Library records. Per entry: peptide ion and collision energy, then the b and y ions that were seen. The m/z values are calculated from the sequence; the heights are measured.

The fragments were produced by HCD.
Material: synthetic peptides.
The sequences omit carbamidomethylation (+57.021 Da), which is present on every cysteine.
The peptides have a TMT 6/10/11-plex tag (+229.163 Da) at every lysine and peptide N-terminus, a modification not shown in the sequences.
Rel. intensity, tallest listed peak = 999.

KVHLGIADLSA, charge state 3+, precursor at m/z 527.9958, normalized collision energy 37
177.087	190	y2+
343.752	30	b2++
412.281	310	b3++
468.823	160	b4++
497.334	470	b5++
553.876	190	b6++
587.428	30	b1+
589.395	120	b7++
646.908	999	b8++
686.497	20	b2+
703.450	20	b9++
823.555	10	b3+

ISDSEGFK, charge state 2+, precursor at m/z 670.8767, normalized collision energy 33
343.254	529	b1+
376.276	420	y1+
430.286	130	b2+
523.344	130	y2+
545.313	999	b3+
580.366	519	y3+
632.345	130	b4+
709.408	130	y4+
761.388	280	b5+
796.440	939	y5+
818.409	160	b6+
911.467	130	y6+
965.478	190	b7+
998.499	849	y7+

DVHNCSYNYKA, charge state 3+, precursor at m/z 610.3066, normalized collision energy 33
291.166	639	b3++
345.197	370	b1+
348.187	999	b4++
428.203	569	b5++
444.266	509	b2+
447.313	549	y2+
471.719	330	b6++
553.250	40	b7++
581.324	509	b3+
610.376	340	y3+
691.803	30	b9++
693.327	10	y9++
695.367	130	b4+
724.419	470	y4+
742.861	10	y10++
855.398	20	b5+
887.482	200	y5+
942.430	20	b6+
974.514	150	y6+
1105.493	10	b7+
1134.545	60	y7+
1248.588	20	y8+

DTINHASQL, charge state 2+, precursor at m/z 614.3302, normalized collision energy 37
260.160	30	y2+
345.197	50	b1+
347.193	20	y3+
405.719	749	b5++
441.238	350	b6++
446.245	100	b2+
484.754	290	b7++
548.783	60	b8++
555.289	20	y5+
559.329	130	b3+
673.372	999	b4+
810.431	130	b5+
881.468	50	b6+
968.500	20	b7+

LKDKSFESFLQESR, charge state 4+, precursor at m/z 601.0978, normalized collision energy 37
175.119	390	y1+
262.151	999	y2+
343.254	100	b1+
350.760	70	b2++
391.194	150	y3+
391.604	60	b4+++
408.273	709	b3++
420.615	100	b5+++
469.637	190	b6+++
512.652	519	b7+++
519.252	370	y4+
541.662	689	b8+++
590.685	669	b9+++
628.380	470	b10+++
630.418	30	b5++
632.336	330	y5+
671.066	320	b11+++
687.046	120	y13+++
703.952	70	b6++
714.080	240	b12+++
743.091	360	b13+++
768.474	160	b7++
779.405	150	y6+
793.922	410	y11++
811.990	270	b8++
815.539	50	b3+
851.436	50	y12++
866.437	330	y7+
885.524	330	b9++
942.066	180	b10++
995.479	120	y8+
1006.095	50	b11++
1142.548	70	y9+
1229.580	70	y10+

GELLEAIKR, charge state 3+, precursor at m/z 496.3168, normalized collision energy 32
175.119	310	y1+
266.692	20	y2++
287.192	10	b1+
323.234	30	y3++
358.753	999	y4++
416.234	170	b2+
423.274	30	y5++
479.816	30	y6++
529.318	350	b3+
536.358	170	y7++
600.879	30	y8++
642.402	270	b4+
656.916	509	b8++
716.498	20	y4+
771.445	440	b5+
842.482	160	b6+
845.541	30	y5+
955.566	30	b7+

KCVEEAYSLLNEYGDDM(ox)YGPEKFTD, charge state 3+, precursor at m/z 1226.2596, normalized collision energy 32
483.261	30	y6++
488.289	90	b4++
552.810	180	b5++
587.428	40	b1+
588.328	310	b6++
669.860	440	b7++
713.376	999	b8++
739.419	150	y4+
769.918	819	b9++
826.460	679	b10++
868.461	30	y5+
883.482	500	b11++
891.890	60	y13++
948.003	789	b12++
965.514	350	y6+
975.570	50	b4+
1022.536	629	y7+
1029.535	180	b13++
1058.045	70	b14++
1104.612	80	b5+
1115.559	110	b15++
1173.072	200	b16++
1175.649	100	b6+
1185.599	210	y8+
1246.590	100	b17++
1328.122	30	b18++
1332.634	60	y9+
1338.713	130	b7+
1356.632	30	b19++
1425.745	60	b8+
1447.661	40	y10+
1538.829	60	b9+
1619.710	80	y12+
1651.913	50	b10+

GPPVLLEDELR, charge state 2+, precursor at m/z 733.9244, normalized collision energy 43
175.119	999	y1+
287.192	744	b1+
288.203	978	y2+
384.244	234	b2+
417.246	829	y3+
532.273	287	y4+
580.366	723	b4+
590.832	53	y10++
661.315	85	y5+
693.450	606	b5+
774.399	128	y6+
806.534	128	b6+
887.483	159	y7+
935.576	53	b7+
986.552	64	y8+
1050.603	191	b8+
1083.604	170	y9+
1179.646	64	b9+
1180.657	181	y10+

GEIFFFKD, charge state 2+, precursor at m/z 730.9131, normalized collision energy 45
287.192	200	b1+
416.234	999	b2+
491.303	150	y2+
529.318	519	b3+
638.371	120	y3+
676.387	440	b4+
785.440	90	y4+
823.455	150	b5+
932.508	50	y5+
970.524	30	b6+
1045.592	10	y6+

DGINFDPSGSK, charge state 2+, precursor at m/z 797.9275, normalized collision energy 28
345.197	240	b1+
376.276	60	y1+
402.219	50	b2+
463.308	30	y2+
515.303	110	b3+
520.329	50	y3+
607.361	20	y4+
629.346	80	b4+
704.414	999	y5+
776.414	60	b5+
819.441	70	y6+
891.441	549	b6+
966.509	20	y7+
1080.552	30	y8+
1250.658	40	y10+

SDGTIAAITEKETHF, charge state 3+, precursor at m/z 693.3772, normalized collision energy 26
303.145	999	y2+
404.193	500	y3+
432.229	150	b2+
445.750	150	y5++
533.235	130	y4+
560.795	370	y7++
590.298	150	b4+
617.337	110	y8++
652.856	200	y9++
688.375	999	y10++
703.382	320	b5+
773.448	390	b11++
823.951	110	y13++
837.969	609	b12++
845.457	599	b7+
888.493	889	b13++
890.493	210	y5+
958.541	130	b8+
1019.536	110	y6+
1120.584	240	y7+

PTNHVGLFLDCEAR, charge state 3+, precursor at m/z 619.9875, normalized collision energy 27
175.119	19	y1+
246.156	74	y2+
340.190	999	b4++
389.724	389	b5++
418.235	444	b6++
474.777	296	b7++
535.229	111	y4+
542.314	240	b3+
548.311	148	b8++
590.295	19	y10++
604.853	55	b9++
650.256	148	y5+
662.367	74	b10++
679.372	296	b4+
763.340	148	y6+
806.903	19	b12++
910.409	185	y7+
1023.493	55	y8+
1080.514	407	y9+
1179.583	37	y10+

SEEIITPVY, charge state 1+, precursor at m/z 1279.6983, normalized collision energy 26
378.202	20	y3+
446.245	30	b2+
479.250	20	y4+
575.287	130	b3+
688.371	310	b4+
801.456	579	b5+
902.503	999	b6+
999.556	20	b7+
1098.624	150	b8+